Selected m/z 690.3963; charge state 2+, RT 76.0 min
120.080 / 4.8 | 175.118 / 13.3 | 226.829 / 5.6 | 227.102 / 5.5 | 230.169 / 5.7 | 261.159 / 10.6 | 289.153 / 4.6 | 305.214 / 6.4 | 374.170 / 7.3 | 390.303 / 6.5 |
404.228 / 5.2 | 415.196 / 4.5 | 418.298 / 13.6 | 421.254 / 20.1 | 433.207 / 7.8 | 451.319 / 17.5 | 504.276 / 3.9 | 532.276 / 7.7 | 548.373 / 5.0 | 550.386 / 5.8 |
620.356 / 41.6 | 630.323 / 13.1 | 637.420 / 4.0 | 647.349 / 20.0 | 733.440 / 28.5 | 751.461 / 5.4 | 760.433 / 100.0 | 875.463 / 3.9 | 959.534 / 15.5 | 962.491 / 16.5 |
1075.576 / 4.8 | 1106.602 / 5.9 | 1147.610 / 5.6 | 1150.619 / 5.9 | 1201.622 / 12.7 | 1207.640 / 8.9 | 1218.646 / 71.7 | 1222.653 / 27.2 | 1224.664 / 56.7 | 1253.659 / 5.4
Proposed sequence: (tmtpro)-ISDIPEFVR, high
Modifications: a TMTpro tag on the N-terminus
Molecular formula: C57[13C]7H103N13[15N]2O18
Share of listed intensity explained: 53%
Cleavages seen: 7 of 8
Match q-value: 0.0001
Order taken from the database: P5-E6
Annotation: 120.08 (imm F), 175.12 (y1), 227.10 (int(PE)), 305.21 (whole tag), 374.17 (int(PEF)), 390.30 (a1), 404.23 (y3-NH3), 418.30 (b1), 421.25 (y3), 620.36 (b3), 630.32 (y5-NH3), 647.35 (y5), 733.44 (b4), 760.43 (y6), 875.46 (y7), 959.53 (b6), 962.49 (y8), 1106.60 (b7)

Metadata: For digestion, trypsin was used. Recorded on Orbitrap Fusion Lumos.